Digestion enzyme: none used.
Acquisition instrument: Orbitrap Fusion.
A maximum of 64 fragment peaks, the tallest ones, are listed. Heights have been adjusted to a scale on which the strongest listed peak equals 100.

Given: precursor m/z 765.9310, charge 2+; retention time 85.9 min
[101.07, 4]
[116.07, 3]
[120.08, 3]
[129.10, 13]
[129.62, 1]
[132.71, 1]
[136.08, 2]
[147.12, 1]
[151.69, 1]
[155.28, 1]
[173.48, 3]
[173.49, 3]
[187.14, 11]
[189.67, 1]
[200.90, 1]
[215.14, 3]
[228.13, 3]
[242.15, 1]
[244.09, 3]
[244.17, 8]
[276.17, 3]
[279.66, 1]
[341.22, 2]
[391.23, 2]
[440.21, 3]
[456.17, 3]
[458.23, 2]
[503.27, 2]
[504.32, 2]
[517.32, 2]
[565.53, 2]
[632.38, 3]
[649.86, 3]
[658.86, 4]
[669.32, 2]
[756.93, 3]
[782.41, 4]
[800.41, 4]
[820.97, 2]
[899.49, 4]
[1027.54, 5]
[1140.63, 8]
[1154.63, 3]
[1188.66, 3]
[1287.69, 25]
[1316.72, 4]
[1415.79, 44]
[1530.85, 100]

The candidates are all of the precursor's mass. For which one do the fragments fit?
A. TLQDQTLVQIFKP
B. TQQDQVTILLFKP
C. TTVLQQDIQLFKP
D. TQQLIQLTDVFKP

A, peptide TLQDQTLVQIFKP. In terms of matched b and y ions, the counts are 16 for A, 8 for B, 10 for C and 6 for D.

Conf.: 99%
Annotated peaks:
116.07	y_1
244.17	y_2
391.23	y_3
504.32	y_4
632.38	y_5
1188.66	y_10
1316.72	y_11
658.86	y_11²⁺
215.14	b_2
458.23	b_4
800.41	b_7
899.49	b_8
1027.54	b_9
1140.63	b_10
1287.69	b_11
1415.79	b_12
649.86	y_11-H2O²⁺
440.21	b_4-H2O
669.32	b_6-H2O
782.41	b_7-H2O
187.14	a_2
756.93	parent-H2O²⁺
1530.85	parent
228.13	internal VQ
242.15	internal LQ
244.09	internal QD
276.17	internal FK
341.22	internal LVQ
517.32	internal QIFK
101.07	immonium Q
120.08	immonium F